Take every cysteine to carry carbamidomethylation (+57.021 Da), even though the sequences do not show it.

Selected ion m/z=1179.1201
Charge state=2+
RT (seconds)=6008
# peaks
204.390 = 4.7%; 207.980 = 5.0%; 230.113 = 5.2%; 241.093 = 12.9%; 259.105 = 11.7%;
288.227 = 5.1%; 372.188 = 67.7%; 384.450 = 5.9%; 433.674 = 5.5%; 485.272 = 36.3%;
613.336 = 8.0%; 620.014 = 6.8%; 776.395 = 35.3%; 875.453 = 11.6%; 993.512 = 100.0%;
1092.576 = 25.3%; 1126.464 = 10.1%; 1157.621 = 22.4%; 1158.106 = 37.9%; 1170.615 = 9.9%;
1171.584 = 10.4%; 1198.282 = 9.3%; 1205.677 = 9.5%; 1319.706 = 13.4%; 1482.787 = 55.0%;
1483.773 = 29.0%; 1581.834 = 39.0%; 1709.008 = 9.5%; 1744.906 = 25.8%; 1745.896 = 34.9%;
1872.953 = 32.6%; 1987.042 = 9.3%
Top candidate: [+43.0058]-SQLLQYVYNLVPRGQYTSGK
Match probability: 99%
Also possible: n/a
Mods: carbamylation on the N-terminus
Error: +3.4 ppm
Share of listed intensity explained: 75%
Bonds covered: 10 of 19
From protein: DNA replication licensing factor MCM4 (MCM4, P33991)
Position in protein: 517-536
Precursor neutral mass: 2356.226 Da
Residues the ladder does not order: S1-Q2, P12-K20
Ion assignments:
b2-H2O	241.093
b2	259.105
b3	372.188
b4	485.272
b5	613.336
b6	776.395
b7	875.453
y9	993.512
y10	1092.576
precursor-NH3++	1170.615
y11	1205.677
y12	1319.706
y13	1482.787
y14	1581.834
y15	1744.906
y15 isotope	1745.896
y16	1872.953

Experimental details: Sample from Homo sapiens. The protease used was trypsin. Fragmentation mode: HCD.